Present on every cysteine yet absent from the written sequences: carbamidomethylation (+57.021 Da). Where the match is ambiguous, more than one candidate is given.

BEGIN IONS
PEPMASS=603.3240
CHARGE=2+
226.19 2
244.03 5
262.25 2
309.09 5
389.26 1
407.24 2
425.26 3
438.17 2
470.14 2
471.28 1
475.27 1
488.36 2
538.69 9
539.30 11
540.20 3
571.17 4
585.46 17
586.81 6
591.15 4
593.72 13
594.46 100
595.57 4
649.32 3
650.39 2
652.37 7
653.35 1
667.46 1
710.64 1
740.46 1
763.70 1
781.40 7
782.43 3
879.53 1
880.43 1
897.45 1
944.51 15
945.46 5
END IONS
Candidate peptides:
  EK[+4.0251]YEITEQR[+6.0201] (very high)
Precursor error: +0.1 ppm; Share of listed intensity explained: 71%; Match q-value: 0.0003; Protein's organism: Homo sapiens; Observed mass: 1204.633 Da; Order taken from the database: T6-E7, Q8-R9
Marked peaks: 309.09: y2, 539.30: y4, 652.37: y5, 781.40: y6, 944.51: y7, 538.69: y8²⁺, 425.26: b3, 897.45: b7, 244.03: b2-H2O, 649.32: b5-H2O, 594.46: parent-H2O²⁺, 540.20: y4 iso1, 653.35: y5 iso1, 782.43: y6 iso1, 945.46: y7 iso1

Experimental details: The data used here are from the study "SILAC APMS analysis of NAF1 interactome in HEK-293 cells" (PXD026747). The sample derives from Homo sapiens. Conditions of this sample: strain: Flp-In T-REx 293; material: cells; time: 3 h induction. The proteins were cleaved with trypsin. The instrument in this experiment was LTQ Orbitrap Elite. Fragments were measured at unit resolution, so match them within 0.5 m/z.